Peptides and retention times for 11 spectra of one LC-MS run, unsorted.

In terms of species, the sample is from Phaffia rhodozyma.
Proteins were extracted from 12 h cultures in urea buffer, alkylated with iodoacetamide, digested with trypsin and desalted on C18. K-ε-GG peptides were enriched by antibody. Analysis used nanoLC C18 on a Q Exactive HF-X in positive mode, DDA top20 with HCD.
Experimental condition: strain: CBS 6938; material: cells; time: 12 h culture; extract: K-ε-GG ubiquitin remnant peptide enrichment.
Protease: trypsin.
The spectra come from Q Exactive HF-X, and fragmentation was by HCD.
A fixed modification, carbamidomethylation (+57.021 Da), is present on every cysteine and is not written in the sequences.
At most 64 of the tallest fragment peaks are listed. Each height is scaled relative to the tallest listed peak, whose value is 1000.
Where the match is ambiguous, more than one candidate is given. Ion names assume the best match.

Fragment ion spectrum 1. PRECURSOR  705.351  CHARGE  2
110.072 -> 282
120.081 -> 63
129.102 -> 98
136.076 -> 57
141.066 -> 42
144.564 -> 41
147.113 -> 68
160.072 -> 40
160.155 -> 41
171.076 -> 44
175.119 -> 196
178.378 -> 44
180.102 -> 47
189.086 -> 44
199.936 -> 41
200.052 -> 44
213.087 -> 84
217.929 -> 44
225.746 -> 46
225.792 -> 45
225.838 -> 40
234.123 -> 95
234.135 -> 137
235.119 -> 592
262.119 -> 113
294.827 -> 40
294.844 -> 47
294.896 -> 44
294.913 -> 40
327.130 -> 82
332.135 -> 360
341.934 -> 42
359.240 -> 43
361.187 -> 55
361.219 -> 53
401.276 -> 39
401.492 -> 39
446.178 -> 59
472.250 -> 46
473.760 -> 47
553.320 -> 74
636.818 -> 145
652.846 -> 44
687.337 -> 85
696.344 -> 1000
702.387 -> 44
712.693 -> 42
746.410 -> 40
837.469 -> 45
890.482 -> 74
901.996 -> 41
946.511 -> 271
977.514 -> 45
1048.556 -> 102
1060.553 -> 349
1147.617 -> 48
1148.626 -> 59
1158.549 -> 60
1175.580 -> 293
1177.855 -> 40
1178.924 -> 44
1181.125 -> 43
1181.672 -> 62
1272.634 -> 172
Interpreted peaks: y1 +R = 175.119, y3 +SV = 361.219, y6 +NQV = 702.387, y8 +PF = 946.511, y8 2+ = 473.760, y9 +N = 1060.553, y10 +D = 1175.580, y11 +P = 1272.634, y11 2+ = 636.818, b2 +HP = 235.119, y10-NH3 = 1158.549, b3-H2O = 332.135, b4-H2O = 446.178, parent-H2O 2+ = 696.344, internal-PD = 213.087, internal-PDN = 327.130, immonium H = 110.072, immonium F = 120.081
Possible peptides:
1. HPDNPFNQVSVR, secure
Apparently also in the isolation window: NFVASPLAHAPER (2+, m/z 704.87): b2 = 262.119, b3 = 361.187, y4 = 472.250, y8 = 890.482, y9 = 977.514, y10 = 1048.556, y11 = 1147.617
Elution time: 50.4 minutes

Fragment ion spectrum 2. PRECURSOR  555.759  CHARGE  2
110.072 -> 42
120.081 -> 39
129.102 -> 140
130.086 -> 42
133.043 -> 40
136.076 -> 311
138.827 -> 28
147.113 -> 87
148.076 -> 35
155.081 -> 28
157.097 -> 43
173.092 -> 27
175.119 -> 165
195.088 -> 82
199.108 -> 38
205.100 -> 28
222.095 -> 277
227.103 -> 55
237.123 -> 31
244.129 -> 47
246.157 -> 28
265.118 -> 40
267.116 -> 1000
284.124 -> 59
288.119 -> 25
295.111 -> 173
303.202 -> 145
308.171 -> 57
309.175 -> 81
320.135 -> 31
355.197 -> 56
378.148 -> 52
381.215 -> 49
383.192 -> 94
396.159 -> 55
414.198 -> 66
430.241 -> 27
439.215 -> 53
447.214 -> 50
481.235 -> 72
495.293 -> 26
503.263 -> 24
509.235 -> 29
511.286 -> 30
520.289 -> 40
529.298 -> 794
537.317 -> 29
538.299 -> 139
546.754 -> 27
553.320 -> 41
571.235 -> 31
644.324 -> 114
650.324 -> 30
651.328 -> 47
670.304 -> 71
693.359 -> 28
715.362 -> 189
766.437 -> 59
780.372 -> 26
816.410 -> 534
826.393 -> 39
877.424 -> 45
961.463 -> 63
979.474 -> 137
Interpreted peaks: y1 +K = 147.113, y3 +GV = 303.202, y5 +PE = 529.298, y6 +D = 644.324, y7 +A = 715.362, y8 +T = 816.410, y9 +Y = 979.474, b2 +MY = 295.111, b3 +T = 396.159, y1-H2O = 129.102, y1-NH3 = 130.086, y5-H2O = 511.286, y9-H2O = 961.463, y9-H2O 2+ = 481.235, b3-H2O = 378.148, a2 = 267.116, parent-H2O 2+ = 546.754, internal-TA-H2O = 155.081, internal-GV = 157.097, internal-TA = 173.092, internal-PE-CO = 199.108, internal-PE = 227.103, internal-YT-CO = 237.123, internal-YT = 265.118, internal-ADP = 284.124, internal-TAD = 288.119, internal-PEGV = 383.192, immonium Y = 136.076
Possible peptides:
1. MYTADPEGVK, secure
Elution time: 33.0 minutes

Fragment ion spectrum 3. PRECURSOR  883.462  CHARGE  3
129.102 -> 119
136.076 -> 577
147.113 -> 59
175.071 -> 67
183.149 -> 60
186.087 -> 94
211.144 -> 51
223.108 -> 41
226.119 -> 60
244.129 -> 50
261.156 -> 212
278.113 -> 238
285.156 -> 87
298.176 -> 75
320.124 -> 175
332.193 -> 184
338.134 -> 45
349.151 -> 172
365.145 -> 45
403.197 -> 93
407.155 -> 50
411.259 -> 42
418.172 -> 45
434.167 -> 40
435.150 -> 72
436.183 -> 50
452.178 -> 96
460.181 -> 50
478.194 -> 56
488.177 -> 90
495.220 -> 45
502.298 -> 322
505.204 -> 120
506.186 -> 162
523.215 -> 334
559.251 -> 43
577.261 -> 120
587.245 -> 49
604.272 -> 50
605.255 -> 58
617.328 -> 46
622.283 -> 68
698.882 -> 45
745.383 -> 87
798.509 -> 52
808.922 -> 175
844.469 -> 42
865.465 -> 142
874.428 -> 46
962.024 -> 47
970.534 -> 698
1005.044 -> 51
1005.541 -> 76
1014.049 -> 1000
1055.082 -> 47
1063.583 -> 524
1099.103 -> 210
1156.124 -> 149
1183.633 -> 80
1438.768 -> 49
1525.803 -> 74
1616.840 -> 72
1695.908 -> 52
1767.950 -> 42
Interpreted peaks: y1 +K = 147.113, y2 +N = 261.156, y3 +A = 332.193, y5 +GL = 502.298, y6 +D = 617.328, y8 +GA = 745.383, y9 +E = 874.428, y12 +PVI = 1183.633, y14 2+ +GR = 698.882, y16 +GY = 1616.840, y16 2+ = 808.922, y17 2+ +L = 865.465, y19 2+ +PI = 970.534, y20 2+ +S = 1014.049, y21 2+ +V = 1063.583, y22 2+ +A = 1099.103, y23 2+ +N = 1156.124, b2 +SS = 175.071, b3 +Y = 338.134, b4 +N = 452.178, b5 +A = 523.215, b6 +V = 622.283, y1-H2O = 129.102, y2-NH3 = 244.129, y19-NH3 2+ = 962.024, y20-H2O 2+ = 1005.044, y20-NH3 2+ = 1005.541, b3-H2O = 320.124, b4-H2O = 434.167, b4-NH3 = 435.150, b5-H2O = 505.204, b5-NH3 = 506.186, b6-H2O = 604.272, b6-NH3 = 605.255, a5 = 495.220, internal-PI-CO = 183.149, internal-NA = 186.087, internal-PI = 211.144, internal-YN = 278.113, internal-NAV = 285.156, internal-SPI = 298.176, internal-YNA = 349.151, internal-SYN = 365.145, internal-SPIL = 411.259, internal-SYNA = 436.183, immonium Y = 136.076
Possible peptides:
1. SSYNAVSPILGYGRPVIEGADGLANK, secure
Elution time: 84.7 minutes

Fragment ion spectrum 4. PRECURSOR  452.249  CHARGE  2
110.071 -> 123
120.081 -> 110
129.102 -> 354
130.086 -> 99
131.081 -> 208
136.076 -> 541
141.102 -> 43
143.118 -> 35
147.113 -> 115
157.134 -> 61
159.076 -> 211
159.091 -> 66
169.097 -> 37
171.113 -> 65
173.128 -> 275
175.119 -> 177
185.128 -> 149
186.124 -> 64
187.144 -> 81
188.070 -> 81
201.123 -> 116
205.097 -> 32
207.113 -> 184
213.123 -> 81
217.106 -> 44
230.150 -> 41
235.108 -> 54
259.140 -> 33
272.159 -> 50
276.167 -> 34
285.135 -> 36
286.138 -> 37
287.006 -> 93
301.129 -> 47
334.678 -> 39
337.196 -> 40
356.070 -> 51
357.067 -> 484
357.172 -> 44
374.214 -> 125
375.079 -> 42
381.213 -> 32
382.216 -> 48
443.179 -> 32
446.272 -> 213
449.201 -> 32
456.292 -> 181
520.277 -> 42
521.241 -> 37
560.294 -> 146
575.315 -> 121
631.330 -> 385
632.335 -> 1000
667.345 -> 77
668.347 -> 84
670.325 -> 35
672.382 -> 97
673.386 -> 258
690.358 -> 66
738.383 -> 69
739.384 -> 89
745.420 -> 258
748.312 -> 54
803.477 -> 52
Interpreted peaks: y1 +R = 175.119, y2 +T = 276.167, y4 +GL = 446.272, y5 +E = 575.315, y6 +G = 632.335, y7 +I = 745.420, b2 +SA = 159.076, b3 +I = 272.159, y2-NH3 = 259.140, a2 = 131.081
Possible peptides:
1. SAIGEGLTR, secure
Elution time: 32.1 minutes

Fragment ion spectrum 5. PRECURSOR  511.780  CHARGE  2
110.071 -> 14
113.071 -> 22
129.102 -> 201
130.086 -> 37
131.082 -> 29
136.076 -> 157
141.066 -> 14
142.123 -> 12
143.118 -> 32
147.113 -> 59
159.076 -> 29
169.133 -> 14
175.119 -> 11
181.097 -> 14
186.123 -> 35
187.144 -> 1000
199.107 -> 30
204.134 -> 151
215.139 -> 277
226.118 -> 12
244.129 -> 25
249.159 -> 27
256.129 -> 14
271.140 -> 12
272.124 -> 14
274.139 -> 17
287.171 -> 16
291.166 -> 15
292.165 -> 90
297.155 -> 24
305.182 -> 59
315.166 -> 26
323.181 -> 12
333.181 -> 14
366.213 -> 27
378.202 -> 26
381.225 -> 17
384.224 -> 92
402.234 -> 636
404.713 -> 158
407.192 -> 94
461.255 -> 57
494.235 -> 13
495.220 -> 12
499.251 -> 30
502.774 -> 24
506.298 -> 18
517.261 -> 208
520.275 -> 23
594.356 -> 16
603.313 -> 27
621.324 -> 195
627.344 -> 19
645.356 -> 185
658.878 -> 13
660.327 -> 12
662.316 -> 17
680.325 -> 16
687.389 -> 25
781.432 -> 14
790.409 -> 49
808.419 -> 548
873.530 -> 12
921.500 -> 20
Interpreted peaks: y1 +K = 147.113, y2 +G = 204.134, y3 +T = 305.182, y4 +P = 402.234, y5 +D = 517.261, y6 +K = 645.356, y6 2+ = 323.181, y7 +Y = 808.419, y7 2+ = 404.713, y8 +L = 921.500, y8 2+ = 461.255, b2 +TL = 215.139, b3 +Y = 378.202, b4 +K = 506.298, b5 +D = 621.324, y1-H2O = 129.102, y1-NH3 = 130.086, y2-H2O = 186.123, y3-H2O = 287.171, y4-H2O = 384.224, y5-H2O = 499.251, y6-H2O = 627.344, y7-H2O = 790.409, b5-H2O = 603.313, a2 = 187.144, parent-H2O 2+ = 502.774, internal-TG-CO = 131.082, internal-TG-H2O = 141.066, internal-TG = 159.076, internal-PT-H2O = 181.097, internal-PT = 199.107, internal-KD = 244.129, internal-PTG = 256.129, internal-YK = 292.165, internal-YKD = 407.192, internal-LYKD = 520.275, immonium Y = 136.076
Possible peptides:
1. TLYKDPTGK, secure
Elution time: 18.5 minutes

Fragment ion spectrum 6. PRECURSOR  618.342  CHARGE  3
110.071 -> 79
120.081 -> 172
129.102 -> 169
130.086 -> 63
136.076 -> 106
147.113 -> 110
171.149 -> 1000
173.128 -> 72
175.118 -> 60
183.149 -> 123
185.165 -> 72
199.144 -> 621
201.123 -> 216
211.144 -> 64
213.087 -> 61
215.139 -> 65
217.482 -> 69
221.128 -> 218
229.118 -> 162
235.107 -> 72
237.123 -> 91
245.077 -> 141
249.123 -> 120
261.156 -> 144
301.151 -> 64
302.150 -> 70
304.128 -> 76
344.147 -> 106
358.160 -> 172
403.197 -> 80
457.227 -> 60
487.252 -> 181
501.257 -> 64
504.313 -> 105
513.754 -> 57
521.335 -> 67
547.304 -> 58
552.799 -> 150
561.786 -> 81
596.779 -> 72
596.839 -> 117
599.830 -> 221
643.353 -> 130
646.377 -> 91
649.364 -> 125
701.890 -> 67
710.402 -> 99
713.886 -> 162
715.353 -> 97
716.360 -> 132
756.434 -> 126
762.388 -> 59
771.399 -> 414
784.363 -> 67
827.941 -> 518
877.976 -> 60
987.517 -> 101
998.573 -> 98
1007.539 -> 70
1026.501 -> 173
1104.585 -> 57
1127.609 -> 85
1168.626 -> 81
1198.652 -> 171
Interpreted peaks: y1 +K = 147.113, y2 +N = 261.156, y4 +PE = 487.252, y5 +R = 643.353, y6 +L = 756.434, y7 +K[GG] = 998.573, y8 +E = 1127.609, y9 +A = 1198.652, y9 2+ = 599.830, y10 2+ +V = 649.364, y11 2+ +E = 713.886, y12 2+ +D = 771.399, y13 2+ +I = 827.941, b2 +VV = 199.144, y1-H2O = 129.102, y1-NH3 = 130.086, y12-H2O 2+ = 762.388, a2 = 171.149, internal-ID-CO = 201.123, internal-ID = 229.118, internal-DE = 245.077, internal-DEV = 344.147, internal-IDE = 358.160, internal-VIDE = 457.227
Possible peptides:
1. VVIDEVAEK[GG]LRPENK, secure
Elution time: 66.6 minutes

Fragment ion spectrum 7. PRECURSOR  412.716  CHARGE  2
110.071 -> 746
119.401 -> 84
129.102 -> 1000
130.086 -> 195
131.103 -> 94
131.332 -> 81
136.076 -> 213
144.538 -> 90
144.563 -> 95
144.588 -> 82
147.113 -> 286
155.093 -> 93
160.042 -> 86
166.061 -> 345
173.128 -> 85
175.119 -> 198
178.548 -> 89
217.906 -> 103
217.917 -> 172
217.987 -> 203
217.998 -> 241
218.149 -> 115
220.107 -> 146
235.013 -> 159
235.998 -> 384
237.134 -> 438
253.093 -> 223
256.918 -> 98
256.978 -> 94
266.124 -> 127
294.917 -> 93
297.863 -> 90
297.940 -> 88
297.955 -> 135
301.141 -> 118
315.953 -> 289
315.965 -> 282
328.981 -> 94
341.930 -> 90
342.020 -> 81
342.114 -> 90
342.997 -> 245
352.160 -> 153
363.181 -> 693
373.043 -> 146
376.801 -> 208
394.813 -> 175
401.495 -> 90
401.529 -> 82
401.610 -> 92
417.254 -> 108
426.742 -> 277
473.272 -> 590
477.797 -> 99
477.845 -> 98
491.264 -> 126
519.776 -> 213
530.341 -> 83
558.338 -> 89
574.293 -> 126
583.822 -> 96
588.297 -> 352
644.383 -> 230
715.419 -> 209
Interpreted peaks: y1 +K = 147.113, y2 +A = 218.149, y5 +PSA = 473.272, y6 +D = 588.297, y7 2+ +H = 363.181, b2 +VH = 237.134, b3 +D = 352.160, y1-H2O = 129.102, y1-NH3 = 130.086, immonium H = 110.071
Possible peptides:
1. VHDPSAAK, secure
Elution time: 5.8 minutes

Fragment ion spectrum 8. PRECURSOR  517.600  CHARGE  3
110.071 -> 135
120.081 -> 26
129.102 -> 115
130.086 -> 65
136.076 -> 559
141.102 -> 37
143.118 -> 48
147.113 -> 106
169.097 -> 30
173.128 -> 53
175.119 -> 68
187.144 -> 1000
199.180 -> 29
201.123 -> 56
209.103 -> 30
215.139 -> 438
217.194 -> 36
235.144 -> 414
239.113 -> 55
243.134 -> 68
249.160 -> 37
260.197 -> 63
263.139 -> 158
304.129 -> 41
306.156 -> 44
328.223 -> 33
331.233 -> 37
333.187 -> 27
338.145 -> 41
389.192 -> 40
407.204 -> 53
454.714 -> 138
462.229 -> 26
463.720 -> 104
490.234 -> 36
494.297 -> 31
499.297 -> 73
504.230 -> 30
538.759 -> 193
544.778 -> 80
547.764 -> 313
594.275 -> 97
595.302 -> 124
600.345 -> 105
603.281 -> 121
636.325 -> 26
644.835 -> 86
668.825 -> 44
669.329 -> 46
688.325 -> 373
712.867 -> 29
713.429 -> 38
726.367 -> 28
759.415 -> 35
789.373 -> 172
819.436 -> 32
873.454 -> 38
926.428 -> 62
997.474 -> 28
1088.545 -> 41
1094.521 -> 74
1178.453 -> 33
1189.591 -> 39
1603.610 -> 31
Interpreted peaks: y1 +R = 175.119, y3 +SA = 333.187, y4 +E = 462.229, y6 +PE = 688.325, y7 +T = 789.373, y8 +H = 926.428, y8 2+ = 463.720, y9 +A = 997.474, y10 +P = 1094.521, y10 2+ = 547.764, y12 2+ +LE = 668.825, b2 +TL = 215.139, b3 +L = 328.223, y8-H2O 2+ = 454.714, y9-H2O 2+ = 490.234, y10-H2O 2+ = 538.759, y11-H2O 2+ = 603.281, a2 = 187.144, internal-PA-CO = 141.102, internal-PA = 169.097, internal-AH = 209.103, internal-HT = 239.113, internal-LE = 243.134, internal-PAH = 306.156, internal-PAHT = 407.204, immonium H = 110.071, y12 2+ 13C = 669.329
Possible peptides:
1. TLLEPAHTPEESAR, secure
Elution time: 37.6 minutes

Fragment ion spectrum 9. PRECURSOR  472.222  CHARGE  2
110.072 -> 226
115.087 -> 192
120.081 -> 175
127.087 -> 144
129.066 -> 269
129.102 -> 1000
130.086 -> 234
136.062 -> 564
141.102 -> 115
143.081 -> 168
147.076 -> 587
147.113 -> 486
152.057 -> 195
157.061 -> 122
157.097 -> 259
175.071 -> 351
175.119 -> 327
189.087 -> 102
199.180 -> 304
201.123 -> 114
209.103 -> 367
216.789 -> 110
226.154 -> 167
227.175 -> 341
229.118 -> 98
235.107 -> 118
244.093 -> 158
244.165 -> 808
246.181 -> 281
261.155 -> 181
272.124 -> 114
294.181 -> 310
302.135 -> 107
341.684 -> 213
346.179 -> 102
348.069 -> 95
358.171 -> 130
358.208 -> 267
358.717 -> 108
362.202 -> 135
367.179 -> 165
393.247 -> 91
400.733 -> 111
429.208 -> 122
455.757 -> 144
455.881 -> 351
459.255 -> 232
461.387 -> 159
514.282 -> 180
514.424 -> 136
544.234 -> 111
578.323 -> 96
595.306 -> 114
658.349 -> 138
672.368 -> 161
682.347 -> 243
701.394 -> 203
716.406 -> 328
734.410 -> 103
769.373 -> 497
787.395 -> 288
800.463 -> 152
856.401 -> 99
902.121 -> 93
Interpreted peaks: y1 +K = 147.113, y2 +F = 294.181, y3 +V = 393.247, y5 +SD = 595.306, y6 +S = 682.347, y7 +S = 769.373, y8 +S = 856.401, b2 +SS = 175.071, y1-H2O = 129.102, y1-NH3 = 130.086, b2-H2O = 157.061, b3-H2O = 244.093, a2 = 147.076, internal-SDV = 302.135, immonium F = 120.081
Possible peptides:
1. SSSSSDVFK, secure
Elution time: 19.9 minutes

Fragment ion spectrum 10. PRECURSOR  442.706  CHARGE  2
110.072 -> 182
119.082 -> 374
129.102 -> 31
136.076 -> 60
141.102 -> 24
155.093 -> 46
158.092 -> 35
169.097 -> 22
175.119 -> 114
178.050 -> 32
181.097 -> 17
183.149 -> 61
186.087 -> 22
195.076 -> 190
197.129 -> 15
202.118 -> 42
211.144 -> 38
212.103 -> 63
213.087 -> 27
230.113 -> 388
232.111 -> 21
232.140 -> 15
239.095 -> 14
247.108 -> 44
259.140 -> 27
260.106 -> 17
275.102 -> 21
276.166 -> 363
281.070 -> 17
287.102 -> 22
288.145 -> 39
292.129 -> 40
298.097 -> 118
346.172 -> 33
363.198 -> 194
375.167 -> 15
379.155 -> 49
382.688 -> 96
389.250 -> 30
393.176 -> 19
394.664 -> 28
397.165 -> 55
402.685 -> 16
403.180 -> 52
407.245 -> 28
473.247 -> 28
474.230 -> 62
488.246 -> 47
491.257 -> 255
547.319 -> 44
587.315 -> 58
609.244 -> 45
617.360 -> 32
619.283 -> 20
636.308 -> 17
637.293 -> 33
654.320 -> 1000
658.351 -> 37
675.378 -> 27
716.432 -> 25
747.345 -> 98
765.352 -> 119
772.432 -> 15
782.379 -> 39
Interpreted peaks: y1 +R = 175.119, y2 +T = 276.166, y4 +PD = 488.246, y5 +V = 587.315, y6 +C = 747.345, b2 +HC = 298.097, b3 +V = 397.165, b5 +PD = 609.244, y1-NH3 = 158.092, y2-NH3 = 259.140, b3-H2O = 379.155, immonium H = 110.072
Possible peptides:
1. HCVPDTR, secure
Apparently also in the isolation window: TQYQSTR (2+, m/z 442.22): b2 = 230.113, y3 = 363.198, b3 = 393.176, y4 = 491.257, y5 = 654.320, y6 = 782.379
Elution time: 7.6 minutes

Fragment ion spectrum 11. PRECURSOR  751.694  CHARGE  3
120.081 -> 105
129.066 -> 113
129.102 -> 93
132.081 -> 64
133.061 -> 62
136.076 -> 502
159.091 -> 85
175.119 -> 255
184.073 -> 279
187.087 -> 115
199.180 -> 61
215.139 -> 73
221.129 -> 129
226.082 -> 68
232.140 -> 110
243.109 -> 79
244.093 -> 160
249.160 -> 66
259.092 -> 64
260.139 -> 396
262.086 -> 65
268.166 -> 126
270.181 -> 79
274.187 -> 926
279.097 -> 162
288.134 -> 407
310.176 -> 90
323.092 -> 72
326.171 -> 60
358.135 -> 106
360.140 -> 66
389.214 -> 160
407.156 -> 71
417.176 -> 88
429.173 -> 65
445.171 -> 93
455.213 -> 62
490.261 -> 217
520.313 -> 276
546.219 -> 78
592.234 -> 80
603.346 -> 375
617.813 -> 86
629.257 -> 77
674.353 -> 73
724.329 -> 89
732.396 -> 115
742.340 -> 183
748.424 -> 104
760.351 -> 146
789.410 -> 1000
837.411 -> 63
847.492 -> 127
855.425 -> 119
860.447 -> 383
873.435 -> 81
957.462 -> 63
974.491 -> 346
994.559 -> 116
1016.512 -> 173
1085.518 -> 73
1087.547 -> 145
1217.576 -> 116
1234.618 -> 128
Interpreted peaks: y1 +R = 175.119, y2 +V = 274.187, y3 +D = 389.214, y4 +T = 490.261, y5 +L = 603.346, y6 +E = 732.396, y7 +G = 789.410, y8 +A = 860.447, y9 +N = 974.491, y11 +DQ = 1217.576, b2 +TW = 288.134, b3 +E = 417.176, b4 +E = 546.219, b6 +TL = 760.351, b7 +L = 873.435, y9-NH3 = 957.462, y10-NH3 = 1085.518, b5-H2O = 629.257, b6-H2O = 742.340, b7-H2O = 855.425, a2 = 260.139, internal-AG = 129.066, internal-TL = 215.139, internal-QN = 243.109, internal-DQ = 244.093, internal-EE = 259.092, internal-YD = 279.097, internal-DQN = 358.135, internal-EET = 360.140, internal-YDQ = 407.156, internal-DQNA = 429.173, internal-WEE = 445.171, immonium Y = 136.076, immonium W = 159.091
Possible peptides:
1. TWEETLLYDQNAGELTDVR, secure
Apparently also in the isolation window: TFNM[Oxidation]FVLDPIYK (2+, m/z 752.38): y2 = 310.176, y4 = 520.313, y6 = 748.424, y7 = 847.492, y8 = 994.559
Elution time: 86.4 minutes